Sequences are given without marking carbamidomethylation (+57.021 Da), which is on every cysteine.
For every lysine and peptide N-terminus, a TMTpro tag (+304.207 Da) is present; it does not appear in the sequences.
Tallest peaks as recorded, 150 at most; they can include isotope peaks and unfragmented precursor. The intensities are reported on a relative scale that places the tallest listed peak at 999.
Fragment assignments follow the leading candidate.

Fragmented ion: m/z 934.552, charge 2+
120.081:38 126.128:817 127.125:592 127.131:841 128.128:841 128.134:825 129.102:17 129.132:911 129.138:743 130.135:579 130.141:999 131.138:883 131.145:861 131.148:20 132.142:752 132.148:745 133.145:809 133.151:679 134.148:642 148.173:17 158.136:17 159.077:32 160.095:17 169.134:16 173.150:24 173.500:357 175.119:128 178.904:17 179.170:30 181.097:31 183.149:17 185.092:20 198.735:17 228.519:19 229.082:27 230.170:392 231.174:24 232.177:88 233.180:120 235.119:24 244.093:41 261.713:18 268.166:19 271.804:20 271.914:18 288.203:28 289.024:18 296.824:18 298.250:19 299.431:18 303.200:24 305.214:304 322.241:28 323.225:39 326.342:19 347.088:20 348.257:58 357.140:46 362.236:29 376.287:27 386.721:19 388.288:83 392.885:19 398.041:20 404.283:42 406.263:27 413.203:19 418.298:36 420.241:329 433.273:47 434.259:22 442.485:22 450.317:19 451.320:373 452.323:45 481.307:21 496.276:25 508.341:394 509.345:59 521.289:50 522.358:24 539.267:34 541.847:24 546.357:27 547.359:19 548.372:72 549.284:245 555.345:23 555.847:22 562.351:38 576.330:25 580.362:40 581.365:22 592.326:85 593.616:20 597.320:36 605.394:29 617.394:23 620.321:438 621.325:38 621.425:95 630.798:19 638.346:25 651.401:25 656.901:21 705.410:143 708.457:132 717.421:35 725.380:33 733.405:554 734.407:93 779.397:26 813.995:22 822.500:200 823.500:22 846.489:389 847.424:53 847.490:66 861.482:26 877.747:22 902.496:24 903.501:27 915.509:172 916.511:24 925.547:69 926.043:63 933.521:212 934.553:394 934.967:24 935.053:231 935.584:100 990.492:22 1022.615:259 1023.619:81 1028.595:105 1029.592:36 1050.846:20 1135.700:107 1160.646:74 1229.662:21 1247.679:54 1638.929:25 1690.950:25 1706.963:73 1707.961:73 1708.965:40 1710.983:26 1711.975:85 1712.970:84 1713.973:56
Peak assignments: 451.320 is y1, 508.341 is y2, 621.425 is y3, 708.457 is y4, 822.500 is y5, 1022.615 is y7, 1135.700 is y8, 420.241 is b1, 549.284 is b2, 620.321 is b3, 733.405 is b4, 846.489 is b5, 1160.646 is b8, 1247.679 is b9, 915.509 is b6-18, 1028.595 is b7-18, 1229.662 is b9-18, 521.289 is a2, 592.326 is a3, 705.410 is a4, 925.547 is p-18^2, 934.553 is p^2, 305.214 is whole tag, 126.128 is tag reporter, 127.125 is tag reporter, 127.131 is tag reporter, 128.128 is tag reporter, 128.134 is tag reporter, 129.132 is tag reporter, 129.138 is tag reporter, 130.135 is tag reporter, 130.141 is tag reporter, 131.138 is tag reporter, 131.145 is tag reporter, 131.148 is tag reporter, 132.142 is tag reporter, 132.148 is tag reporter, 133.145 is tag reporter, 133.151 is tag reporter, 134.148 is tag reporter, 452.323 is y1 13C, 509.345 is y2 13C, 621.325 is b3 13C, 734.407 is b4 13C, 823.500 is y5 13C, 847.490 is b5 13C, 916.511 is b6-18 13C, 926.043 is p-18^2 13C, 935.053 is p^2 13C, 1023.619 is y7 13C, 1029.592 is b7-18 13C
Ranked matches:
1) DEALISINSLGK - 99%
Theoretical neutral mass: 1867.0912 Da; Cleavages seen: 10 of 11; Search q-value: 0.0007; Source protein: Glucosidase, alpha; neutral C (Ganc, D4A7G5); Protein positions: 146-157; Taxon: Rattus norvegicus; Observed mass: 1867.089 Da; Order not fixed by the main ion series: S6-I7

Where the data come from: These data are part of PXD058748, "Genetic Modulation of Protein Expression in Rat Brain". Biological source: Rattus norvegicus. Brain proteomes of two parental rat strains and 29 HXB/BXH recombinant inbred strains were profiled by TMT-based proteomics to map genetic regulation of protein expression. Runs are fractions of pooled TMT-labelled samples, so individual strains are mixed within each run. enzyme=trypsin. Peptides were fragmented with HCD and the spectra were recorded on Orbitrap Fusion.